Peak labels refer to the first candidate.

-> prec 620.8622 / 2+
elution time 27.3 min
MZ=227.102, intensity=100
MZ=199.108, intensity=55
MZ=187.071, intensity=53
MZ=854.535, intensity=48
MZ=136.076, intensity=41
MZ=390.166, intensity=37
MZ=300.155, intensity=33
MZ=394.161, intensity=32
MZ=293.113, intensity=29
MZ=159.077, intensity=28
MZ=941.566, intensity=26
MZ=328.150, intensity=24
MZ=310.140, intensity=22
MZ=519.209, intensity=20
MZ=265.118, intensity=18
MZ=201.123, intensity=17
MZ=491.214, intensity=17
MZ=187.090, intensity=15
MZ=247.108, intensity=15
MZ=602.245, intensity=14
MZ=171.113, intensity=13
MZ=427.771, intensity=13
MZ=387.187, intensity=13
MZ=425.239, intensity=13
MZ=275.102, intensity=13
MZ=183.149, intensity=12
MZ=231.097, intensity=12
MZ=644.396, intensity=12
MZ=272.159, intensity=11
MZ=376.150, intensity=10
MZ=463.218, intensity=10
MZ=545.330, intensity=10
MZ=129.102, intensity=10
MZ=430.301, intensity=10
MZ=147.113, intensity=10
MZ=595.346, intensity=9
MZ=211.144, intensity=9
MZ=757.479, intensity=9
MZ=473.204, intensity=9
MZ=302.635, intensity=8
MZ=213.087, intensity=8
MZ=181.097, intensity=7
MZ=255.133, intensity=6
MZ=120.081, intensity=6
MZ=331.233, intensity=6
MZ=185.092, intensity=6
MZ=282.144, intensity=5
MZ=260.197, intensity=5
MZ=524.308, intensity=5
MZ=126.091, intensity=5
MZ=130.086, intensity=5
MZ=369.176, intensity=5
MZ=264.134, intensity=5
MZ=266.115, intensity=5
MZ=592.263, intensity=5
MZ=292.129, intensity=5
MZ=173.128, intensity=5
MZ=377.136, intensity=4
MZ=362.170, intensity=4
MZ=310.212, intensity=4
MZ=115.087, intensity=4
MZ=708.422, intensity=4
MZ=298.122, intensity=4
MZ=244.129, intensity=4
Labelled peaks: 147.113 (y1), 260.197 (y2), 331.233 (y3), 430.301 (y4), 545.330 (y5), 644.396 (y6), 757.479 (y7), 854.535 (y8), 427.771 (y8^2), 941.566 (y9), 187.071 (b2), 300.155 (b3), 387.187 (b4), 129.102 (y1-H2O), 130.086 (y1-NH3), 282.144 (b3-H2O), 369.176 (b4-H2O), 159.077 (a2), 272.159 (a3), 310.212 (internal-PLV), 425.239 (internal-PLVD), 524.308 (internal-PLVDV), 595.346 (internal-PLVDVA)
Leading candidate: DALSPLVDVALK [99%]
Modified residues: none; Molecular formula: C56H97N13O18; Precursor mass error: +1.9 ppm; Explained intensity: 35%; Backbone bonds with an ion: 10 of 11; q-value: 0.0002; From protein: phosphoglucomutase (alpha-D-glucose-1,6-bisphosphate-dependent) (LOC100841901, A0A0Q3JNU4); Location: 620-631; Taxon: Brachypodium distachyon; Neutral mass: 1239.710 Da; Order not fixed by the main ion series: D1-A2

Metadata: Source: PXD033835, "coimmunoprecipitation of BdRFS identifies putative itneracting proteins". organism=Brachypodium distachyon. Recorded for this sample: material: leaf; health: healthy; extract: co-immunoprecipitation eluate, in-gel trypsin digest. The protein sample was treated with trypsin for digestion. Spectra were recorded on Q Exactive HF using HCD fragmentation.